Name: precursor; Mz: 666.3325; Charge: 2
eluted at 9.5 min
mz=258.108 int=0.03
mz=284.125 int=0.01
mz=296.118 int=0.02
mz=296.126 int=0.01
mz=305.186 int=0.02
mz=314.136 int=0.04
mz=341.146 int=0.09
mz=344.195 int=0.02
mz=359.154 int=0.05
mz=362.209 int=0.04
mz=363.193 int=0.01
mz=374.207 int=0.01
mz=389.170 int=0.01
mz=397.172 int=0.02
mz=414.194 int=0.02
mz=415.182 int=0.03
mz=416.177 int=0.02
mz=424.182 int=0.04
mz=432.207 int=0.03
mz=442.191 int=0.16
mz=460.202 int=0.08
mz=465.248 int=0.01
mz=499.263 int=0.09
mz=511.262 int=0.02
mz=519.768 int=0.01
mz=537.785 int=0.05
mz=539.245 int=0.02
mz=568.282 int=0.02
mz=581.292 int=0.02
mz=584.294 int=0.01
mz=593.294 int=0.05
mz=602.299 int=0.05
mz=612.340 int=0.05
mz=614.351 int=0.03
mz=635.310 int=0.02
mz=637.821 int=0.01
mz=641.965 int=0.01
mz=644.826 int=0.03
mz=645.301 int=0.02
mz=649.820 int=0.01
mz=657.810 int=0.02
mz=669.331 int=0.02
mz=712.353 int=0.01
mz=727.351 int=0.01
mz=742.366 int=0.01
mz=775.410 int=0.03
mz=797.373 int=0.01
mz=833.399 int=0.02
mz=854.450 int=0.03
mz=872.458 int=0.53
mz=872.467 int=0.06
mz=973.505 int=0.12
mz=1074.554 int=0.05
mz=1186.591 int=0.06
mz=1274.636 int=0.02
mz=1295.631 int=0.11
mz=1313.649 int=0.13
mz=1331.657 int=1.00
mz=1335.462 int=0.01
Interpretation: GAETTPYLHGTGK
Est. probability: 99%
Modifications: none
Calculated monoisotopic mass: 1330.6517 Da
Bonds covered: 9 of 12
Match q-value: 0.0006
Source protein: MazG family protein (Amuc_0571, B2UPD1)
Species: Akkermansia muciniphila
Assigned peaks:
258.108	b3
305.186	y3
341.146	b4-H2O
344.195	y4-H2O
359.154	b4
374.207	PYL internal
432.207	a5
442.191	b5-H2O
460.202	b5
499.263	y5
511.262	PYLH internal
537.785	y10^2
539.245	b6-H2O
568.282	PYLHG internal
593.294	y11-H2O^2
602.299	y11^2
612.340	y6
637.821	y12^2
657.810	prec-NH3^2
669.331	PYLHGT internal
775.410	y7
833.399	b8
854.450	y8-H2O
872.458	y8
973.505	y9
1074.554	y10
1274.636	y12
1331.657	prec

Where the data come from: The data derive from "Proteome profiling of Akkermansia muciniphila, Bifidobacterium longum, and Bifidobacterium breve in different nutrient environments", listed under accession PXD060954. Sample species: Akkermansia muciniphila ATCC BAA-835. Sample conditions: strain: ATCC BAA-835; treatment: monoculture; medium: BHI base medium; material: cell pellet; time: 24 h. Protein cleavage by trypsin. Analysis was carried out on timsTOF Pro.